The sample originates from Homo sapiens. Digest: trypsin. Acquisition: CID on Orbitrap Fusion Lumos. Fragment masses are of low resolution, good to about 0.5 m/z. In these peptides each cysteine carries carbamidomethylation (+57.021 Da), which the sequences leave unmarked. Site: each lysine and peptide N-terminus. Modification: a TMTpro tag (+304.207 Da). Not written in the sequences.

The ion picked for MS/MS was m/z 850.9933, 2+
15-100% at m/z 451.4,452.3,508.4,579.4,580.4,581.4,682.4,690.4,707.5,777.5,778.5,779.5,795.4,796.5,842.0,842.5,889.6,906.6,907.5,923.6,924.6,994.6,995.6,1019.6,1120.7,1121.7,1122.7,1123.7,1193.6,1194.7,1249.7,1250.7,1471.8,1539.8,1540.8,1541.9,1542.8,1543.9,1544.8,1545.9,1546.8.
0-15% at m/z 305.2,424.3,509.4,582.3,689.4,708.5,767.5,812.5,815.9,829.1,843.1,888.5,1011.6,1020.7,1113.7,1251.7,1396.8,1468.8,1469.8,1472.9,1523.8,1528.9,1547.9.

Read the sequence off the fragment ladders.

The neutral mass of the precursor (m/z 850.9933, 2+) is 1699.972 Da.

y series, C-terminal residue first, counted from water plus a proton (19.018):
y1 451.4: +432.4 = K(+304.21)
y2 508.4: +57.0 = G
y3 579.4: +71.0 = A
y4 707.5: +128.1 = Q
y5 778.5: +71.0 = A
y6 906.6: +128.1 = Q
y7 1019.6: +113.0 = L/I
y8 1120.7: +101.1 = T
y9 1249.7: +129.0 = E
What remains between the final y ion and the whole peptide (MH+)? 451.3 = F with the terminal +304.21

b series, reading in from the N-terminus, initial value a proton (1.007):
b1 452.3: +451.3 = F with the terminal +304.21
b2 581.4: +129.1 = E
b3 682.4: +101.0 = T
b4 795.4: +113.0 = L/I
b5 923.6: +128.2 = Q
b6 994.6: +71.0 = A
b7 1122.7: +128.1 = Q
b8 1193.6: +70.9 = A
MH+ - H2O - last b ion: 489.4 = a mass that would fit G + K(+304.21)

FETLQAQAGK matches; calculated mass 1699.975 Da. The steps do not tell L from I, so the letters chosen there are not shown by the ladders.

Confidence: 0.99
Fragment matches:
ion	m/z
y1	451.4
y2	508.4
y3	579.4
y4	707.5
y5	778.5
y6	906.6
y7	1019.6
y8	1120.7
y9	1249.7
b1	452.3
b2	581.4
b3	682.4
b4	795.4
b5	923.6
b6	994.6
b7	1122.7
b8	1193.6
y4-H2O	689.4
y4-NH3	690.4
y6-H2O	888.5
y6-NH3	889.6
b4-H2O	777.5
a1	424.3
a4	767.5
precursor-H2O(2+)	842.0
y2 13C	509.4
y3 13C	580.4
b2 13C	582.3
y4 13C	708.5
y5 13C	779.5
b4 13C	796.5
y6 13C	907.5
b5 13C	924.6
b6 13C	995.6
y7 13C	1020.7
y8 13C	1121.7
b7 13C	1123.7
b8 13C	1194.7